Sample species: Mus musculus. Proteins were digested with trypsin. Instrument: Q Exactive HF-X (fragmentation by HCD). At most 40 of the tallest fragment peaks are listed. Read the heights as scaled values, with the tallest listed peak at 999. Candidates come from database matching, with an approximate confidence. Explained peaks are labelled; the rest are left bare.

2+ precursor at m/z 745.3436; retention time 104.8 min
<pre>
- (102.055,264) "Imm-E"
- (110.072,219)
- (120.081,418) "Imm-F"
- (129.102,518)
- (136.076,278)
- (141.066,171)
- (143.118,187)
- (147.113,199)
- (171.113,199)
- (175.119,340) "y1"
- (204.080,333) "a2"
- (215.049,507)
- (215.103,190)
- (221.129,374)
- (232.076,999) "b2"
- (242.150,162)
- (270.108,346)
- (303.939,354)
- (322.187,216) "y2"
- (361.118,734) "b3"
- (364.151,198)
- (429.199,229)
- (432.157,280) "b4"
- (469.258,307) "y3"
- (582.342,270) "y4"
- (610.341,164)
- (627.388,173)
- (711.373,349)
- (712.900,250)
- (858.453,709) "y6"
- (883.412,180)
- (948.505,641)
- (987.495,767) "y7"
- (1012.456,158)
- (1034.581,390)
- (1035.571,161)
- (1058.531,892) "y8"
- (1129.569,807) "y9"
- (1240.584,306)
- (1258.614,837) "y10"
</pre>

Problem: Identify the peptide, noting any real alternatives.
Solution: AC[Carbamidomethyl]EAAEFELFFR (0.99)

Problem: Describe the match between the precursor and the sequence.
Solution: We calculate m/z 745.3427, so the error is +1.3 ppm.

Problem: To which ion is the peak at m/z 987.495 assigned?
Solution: For m/z 987.495, the assignment is y7: the last 7 residues (EFELFFR), charge 1+.

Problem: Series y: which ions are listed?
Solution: y1, y2, y3, y4, y6, y7, y8, y9 and y10.

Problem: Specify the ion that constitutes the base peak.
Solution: Identity of m/z 232.076: b2 - the first 2 residues (AC), charge 1+.